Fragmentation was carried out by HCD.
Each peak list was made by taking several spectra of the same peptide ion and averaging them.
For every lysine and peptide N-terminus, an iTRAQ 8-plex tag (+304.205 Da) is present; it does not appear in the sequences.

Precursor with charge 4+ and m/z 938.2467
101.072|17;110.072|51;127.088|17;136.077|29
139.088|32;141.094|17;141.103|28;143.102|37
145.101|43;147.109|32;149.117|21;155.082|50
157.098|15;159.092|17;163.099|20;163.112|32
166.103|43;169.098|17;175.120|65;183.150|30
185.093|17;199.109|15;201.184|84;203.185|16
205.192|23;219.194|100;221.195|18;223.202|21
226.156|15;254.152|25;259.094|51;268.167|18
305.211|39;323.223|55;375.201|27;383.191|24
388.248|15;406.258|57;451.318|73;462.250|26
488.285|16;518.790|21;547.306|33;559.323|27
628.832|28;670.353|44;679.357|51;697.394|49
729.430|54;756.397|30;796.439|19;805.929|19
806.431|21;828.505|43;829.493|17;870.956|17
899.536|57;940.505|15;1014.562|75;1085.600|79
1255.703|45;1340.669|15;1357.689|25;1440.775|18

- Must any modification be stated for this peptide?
  Yes, it carries deamidation on N26.

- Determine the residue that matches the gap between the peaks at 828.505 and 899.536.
  The residue matching the gap of 71.031 is alanine (A), residue mass 71.037.

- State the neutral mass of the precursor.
  Mass (neutral) 3748.958 Da, computed as (m/z − 1.00728) × 4.

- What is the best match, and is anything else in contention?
  TPGHPEIGYTPGVETTTGPLGQGLAN(+0.98)AVGLAIAER [99%]

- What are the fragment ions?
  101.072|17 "Imm-Q";110.072|51 "Imm-H";127.088|17 "int(PG-CO)";136.077|29 "Imm-Y"
139.088|32 "unknown";141.094|17 "unknown";141.103|28 "unknown";143.102|37 "unknown"
145.101|43 "unknown";147.109|32 "unknown";149.117|21 "unknown";155.082|50 "int(PG)"
157.098|15 "int(GV)";159.092|17 "unknown";163.099|20 "unknown";163.112|32 "unknown"
166.103|43 "unknown";169.098|17 "unknown";175.120|65 "y1";183.150|30 "unknown"
185.093|17 "unknown";199.109|15 "int(TP)";201.184|84 "unknown";203.185|16 "unknown"
205.192|23 "unknown";219.194|100 "unknown";221.195|18 "unknown";223.202|21 "unknown"
226.156|15 "unknown";254.152|25 "int(PGV)";259.094|51 "unknown";268.167|18 "int(GPL)"
305.211|39 "whole tag";323.223|55 "unknown";375.201|27 "y3";383.191|24 "int(PGVE)"
388.248|15 "unknown";406.258|57 "b1";451.318|73 "unknown";462.250|26 "b6++"
488.285|16 "y4";518.790|21 "b7++";547.306|33 "b8++";559.323|27 "y5"
628.832|28 "b9++";670.353|44 "b10-H2O++";679.357|51 "b10++";697.394|49 "b4"
729.430|54 "y7";756.397|30 "b12++";796.439|19 "unknown";805.929|19 "b13++"
806.431|21 "b13++ iso1";828.505|43 "y8";829.493|17 "unknown";870.956|17 "unknown"
899.536|57 "y9";940.505|15 "unknown";1014.562|75 "y10";1085.600|79 "y11"
1255.703|45 "y13";1340.669|15 "unknown";1357.689|25 "unknown";1440.775|18 "y15"

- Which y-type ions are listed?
  y1, y3, y4, y5, y7, y8, y9, y10, y11, y13 and y15.

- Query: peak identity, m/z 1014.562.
  m/z 1014.562: y10, the last 10 residues (NAVGLAIAER), charge 1+.

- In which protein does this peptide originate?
  Transketolase 2 (tktB, P33570), residues 96 to 130.

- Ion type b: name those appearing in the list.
  b1, b4, b6, b7, b8, b9, b10, b12 and b13.